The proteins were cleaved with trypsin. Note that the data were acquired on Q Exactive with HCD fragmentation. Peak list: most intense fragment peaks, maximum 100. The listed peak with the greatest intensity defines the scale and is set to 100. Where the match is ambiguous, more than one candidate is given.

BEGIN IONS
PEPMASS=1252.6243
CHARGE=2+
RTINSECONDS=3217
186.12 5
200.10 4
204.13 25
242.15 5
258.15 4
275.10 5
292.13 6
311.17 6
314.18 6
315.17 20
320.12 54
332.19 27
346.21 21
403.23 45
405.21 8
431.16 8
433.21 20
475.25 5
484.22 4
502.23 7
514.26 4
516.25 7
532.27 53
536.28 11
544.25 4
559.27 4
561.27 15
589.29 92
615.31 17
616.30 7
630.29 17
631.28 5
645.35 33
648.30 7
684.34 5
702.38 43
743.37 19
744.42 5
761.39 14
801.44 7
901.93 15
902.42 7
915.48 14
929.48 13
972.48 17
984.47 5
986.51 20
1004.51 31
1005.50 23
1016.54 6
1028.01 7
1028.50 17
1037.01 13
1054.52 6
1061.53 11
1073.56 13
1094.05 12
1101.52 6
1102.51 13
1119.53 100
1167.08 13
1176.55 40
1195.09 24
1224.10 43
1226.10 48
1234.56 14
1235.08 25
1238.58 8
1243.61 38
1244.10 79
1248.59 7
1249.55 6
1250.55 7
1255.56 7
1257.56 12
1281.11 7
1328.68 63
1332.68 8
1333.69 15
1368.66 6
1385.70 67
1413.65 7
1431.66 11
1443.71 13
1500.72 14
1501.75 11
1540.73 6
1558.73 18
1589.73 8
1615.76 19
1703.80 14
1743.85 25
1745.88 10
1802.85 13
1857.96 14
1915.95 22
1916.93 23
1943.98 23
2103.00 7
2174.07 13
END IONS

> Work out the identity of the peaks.
346.21 → y3
475.25 → y4
532.27 → y5
645.35 → y6
986.51 → y9
1073.56 → y10
1385.70 → y13
1500.72 → y14
1615.76 → y15
1743.85 → y16
1943.98 → y18
972.48 → y18^2+
1195.09 → y22^2+
320.12 → b3
433.21 → b4
561.27 → b5
648.30 → b6
761.39 → b7
1004.51 → b9
1119.53 → b10
1431.66 → b13
258.15 → y2-17
514.26 → y5-18
1368.66 → y13-17
684.34 → y13-18^2+
1028.01 → y19-17^2+
544.25 → b5-17
630.29 → b6-18
631.28 → b6-17
743.37 → b7-18
1101.52 → b10-18
1102.51 → b10-17
1413.65 → b13-18
292.13 → a3
405.21 → a4
1243.61 → p-18^2+
1244.10 → p-17^2+
200.10 → int(AQ)
242.15 → int(IQ)

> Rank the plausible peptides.
* N[+0.9840]GFIQSLKDDPSQSNNLLGEAQK: 0.90

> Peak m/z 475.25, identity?
At m/z 475.25 the ion is y4, which denotes the last 4 residues (EAQK), charge 1+.

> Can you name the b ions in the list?
b3, b4, b5, b6, b7, b9, b10 and b13.

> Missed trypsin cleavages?
The missed-cleavage count is 1, with no cut after K8.

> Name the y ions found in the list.
y3, y4, y5, y6, y9, y10, y13, y14, y15, y16, y18 and y22.